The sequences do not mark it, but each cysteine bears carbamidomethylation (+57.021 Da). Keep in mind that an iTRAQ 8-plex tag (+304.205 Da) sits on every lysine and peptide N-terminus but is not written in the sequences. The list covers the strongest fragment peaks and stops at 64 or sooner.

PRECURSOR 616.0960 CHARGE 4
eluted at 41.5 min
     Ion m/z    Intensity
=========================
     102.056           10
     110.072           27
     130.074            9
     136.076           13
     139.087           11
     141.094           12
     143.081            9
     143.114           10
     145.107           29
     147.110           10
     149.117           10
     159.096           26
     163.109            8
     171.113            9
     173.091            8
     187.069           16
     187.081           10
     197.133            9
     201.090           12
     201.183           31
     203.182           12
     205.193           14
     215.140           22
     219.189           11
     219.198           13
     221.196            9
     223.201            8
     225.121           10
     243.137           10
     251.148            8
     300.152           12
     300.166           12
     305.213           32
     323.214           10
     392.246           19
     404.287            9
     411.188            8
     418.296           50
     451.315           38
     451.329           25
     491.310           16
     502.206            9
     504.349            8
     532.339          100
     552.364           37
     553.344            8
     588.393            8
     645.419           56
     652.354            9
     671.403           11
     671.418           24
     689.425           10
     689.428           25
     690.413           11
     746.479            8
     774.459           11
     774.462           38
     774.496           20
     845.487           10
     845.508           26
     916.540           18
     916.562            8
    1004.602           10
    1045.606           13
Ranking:
1) INLEAAELGEISDIHTK (confidence 0.99)
Mods: only the fixed ones
Calculated mass: 2460.3685 Da
Share of listed intensity explained: 44%
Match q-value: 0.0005
Protein: Protein kinase domain-containing protein (TBK1, A0ABI7XTK8)
Observed mass: 2460.355 Da
Residues whose order the peaks leave open: E7-L8, G9-I14
Fragment assignments: y1 = 451.32; y2 = 552.36; y3 = 689.43; y9(2+) = 652.35; b1 = 418.30; b2 = 532.34; b3 = 645.42; b4 = 774.46; b5 = 845.51; b6 = 916.54; y3-H2O = 671.42; a2 = 504.35; internal ELG = 300.15; imm H = 110.07; whole tag = 305.21

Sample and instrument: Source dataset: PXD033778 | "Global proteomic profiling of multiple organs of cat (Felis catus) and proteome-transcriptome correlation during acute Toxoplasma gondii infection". Sample organism: Felis catus. Recorded for this sample: time: 7 days post-infection. Proteins were digested with trypsin. Mass spectrometer used: TripleTOF 5600.